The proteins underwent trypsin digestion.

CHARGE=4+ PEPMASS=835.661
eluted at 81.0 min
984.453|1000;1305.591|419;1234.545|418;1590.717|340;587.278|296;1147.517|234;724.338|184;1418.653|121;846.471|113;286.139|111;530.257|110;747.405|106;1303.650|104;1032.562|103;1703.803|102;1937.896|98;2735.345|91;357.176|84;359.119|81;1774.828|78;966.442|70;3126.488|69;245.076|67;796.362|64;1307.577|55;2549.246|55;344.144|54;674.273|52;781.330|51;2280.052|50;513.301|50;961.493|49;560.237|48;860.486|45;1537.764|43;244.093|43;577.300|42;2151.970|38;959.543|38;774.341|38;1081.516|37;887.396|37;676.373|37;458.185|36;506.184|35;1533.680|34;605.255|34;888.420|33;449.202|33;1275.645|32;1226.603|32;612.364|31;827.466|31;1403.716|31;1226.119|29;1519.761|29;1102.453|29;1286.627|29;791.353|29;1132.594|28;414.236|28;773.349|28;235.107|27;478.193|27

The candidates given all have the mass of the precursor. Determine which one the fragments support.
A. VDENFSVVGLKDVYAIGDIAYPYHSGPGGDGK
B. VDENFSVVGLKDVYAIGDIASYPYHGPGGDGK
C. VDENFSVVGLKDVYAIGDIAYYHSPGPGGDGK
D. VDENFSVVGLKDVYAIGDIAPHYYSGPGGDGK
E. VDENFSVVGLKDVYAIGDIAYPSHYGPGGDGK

VDENFSVVGLKDVYAIGDIASYPYHGPGGDGK, choice B.

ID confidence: secure, 99%
Peak labels:
530.257: y6
587.278: y7 +G
724.338: y8 +H
887.396: y9 +Y
984.453: y10 +P
1147.517: y11 +Y
1234.545: y12 +S
1305.591: y13 +A
1418.653: y14 +I
1533.680: y15 +D
1590.717: y16 +G
1703.803: y17 +I
1774.828: y18 +A
1937.896: y19 +Y
2151.970: y21 +DV
2280.052: y22 +K
2549.246: y25 +VGL
2735.345: y27 +SV
344.144: b3 +VDE
458.185: b4 +N
605.255: b5 +F
791.353: b7 +SV
1303.650: b12
961.493: b18^2
966.442: y10-H2O
674.273: b6-H2O
773.349: b7-H2O
774.341: b7-NH3
1286.627: b12-NH3
235.107: int(FS)
244.093: int(EN)
245.076: int(DE)
286.139: int(IGD)
357.176: int(AIGD)
359.119: int(DEN)
414.236: int(GLKD)
449.202: int(DVYA)
478.193: int(ENFS)
506.184: int(DENF)